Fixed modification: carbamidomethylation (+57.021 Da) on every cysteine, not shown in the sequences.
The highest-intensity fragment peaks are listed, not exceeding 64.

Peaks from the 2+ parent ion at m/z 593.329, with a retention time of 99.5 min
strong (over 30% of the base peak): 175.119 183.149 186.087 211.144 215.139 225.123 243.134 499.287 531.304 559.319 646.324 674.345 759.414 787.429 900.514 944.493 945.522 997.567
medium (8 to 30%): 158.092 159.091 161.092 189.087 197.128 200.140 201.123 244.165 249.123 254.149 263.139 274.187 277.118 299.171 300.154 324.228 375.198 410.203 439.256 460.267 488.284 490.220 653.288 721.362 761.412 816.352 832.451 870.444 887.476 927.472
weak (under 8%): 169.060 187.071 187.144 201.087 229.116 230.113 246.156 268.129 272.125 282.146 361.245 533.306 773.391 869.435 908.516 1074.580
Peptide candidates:
* TSPLLDALAER: confident
Elemental formula: C51H88N14O18; Theoretical neutral mass: 1184.6401 Da; Intensity explained: 33%; Cleavages seen: 8 of 10; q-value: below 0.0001; Protein: ATP-dependent RNA helicase, DEAD/DEAH box family (SPO3833, Q5LLT8); Protein positions: 2-12; Precursor neutral mass: 1184.643 Da; Stretches of unproven order: T1-S2, A9-E10
Identified fragments:
m/z 787.429: y7+
m/z 674.345: y6+
m/z 175.119: y1+
m/z 559.319: y5+
m/z 900.514: y8+
m/z 997.567: y9+
m/z 499.287: y9++
m/z 161.092: a2+
m/z 375.198: y3+
m/z 488.284: y4+
m/z 189.087: b2+
m/z 439.256: PLLD internal
m/z 158.092: y1-NH3+
m/z 324.228: PLL internal
m/z 268.129: b3-H2O+
Likely also present: ELGQLDAWVR [z=2] - b2+ 243.134, y2+ 274.187, b3+ 300.154, y3+ 460.267, y4+ 531.304, y6+ 759.414, y7+ 887.476, y8+ 944.493

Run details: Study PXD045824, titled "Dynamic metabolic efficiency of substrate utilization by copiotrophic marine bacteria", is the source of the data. The study's record names Alteromonas macleodii and Ruegeria pomeroyi DSS-3. Recorded for this sample: strain: DSS-3; material: cells; medium: acetate. The sample was digested using trypsin. Acquisition instrument: Orbitrap Fusion.